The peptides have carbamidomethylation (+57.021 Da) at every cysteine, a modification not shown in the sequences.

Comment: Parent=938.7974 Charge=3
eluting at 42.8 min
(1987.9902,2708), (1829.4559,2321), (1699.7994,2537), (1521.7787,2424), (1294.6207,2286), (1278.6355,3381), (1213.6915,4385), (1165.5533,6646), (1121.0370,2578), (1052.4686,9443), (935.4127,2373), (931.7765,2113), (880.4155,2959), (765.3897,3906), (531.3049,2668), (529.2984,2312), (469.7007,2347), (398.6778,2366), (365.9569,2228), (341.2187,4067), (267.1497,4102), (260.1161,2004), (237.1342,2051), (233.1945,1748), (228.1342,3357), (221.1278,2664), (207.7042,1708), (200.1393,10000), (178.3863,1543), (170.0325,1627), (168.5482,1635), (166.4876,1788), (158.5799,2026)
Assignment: NLISFTGGSSTEVDKLIGN[Deamidated]DELGQYR
Certainty: highly likely
Other contenders: none in contention
Precursor mass error: -0.6 ppm; Matched intensity: 43%; From protein: Hypothetical lipoprotein (Fjoh_1698, A5FJ83); Residues: 272-297; Taxon: Flavobacterium johnsoniae; Residues the ladder does not order: N1-L2, S4-K15, G18-N19, E21-R26
Assignments: 765.3897 is y6, 880.4155 is y7, 1052.4686 is y9, 1165.5533 is y10, 1278.6355 is y11, 228.1342 is b2, 341.2187 is b3, 200.1393 is a2

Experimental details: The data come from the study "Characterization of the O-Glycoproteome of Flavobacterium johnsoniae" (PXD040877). The origin of the sample is Flavobacterium johnsoniae UW101. Conditions of this sample: strain: UW101; extract: SDS-PAGE gel bands, trypsin digest. Digest: trypsin. Instrument of acquisition: Orbitrap Fusion Lumos.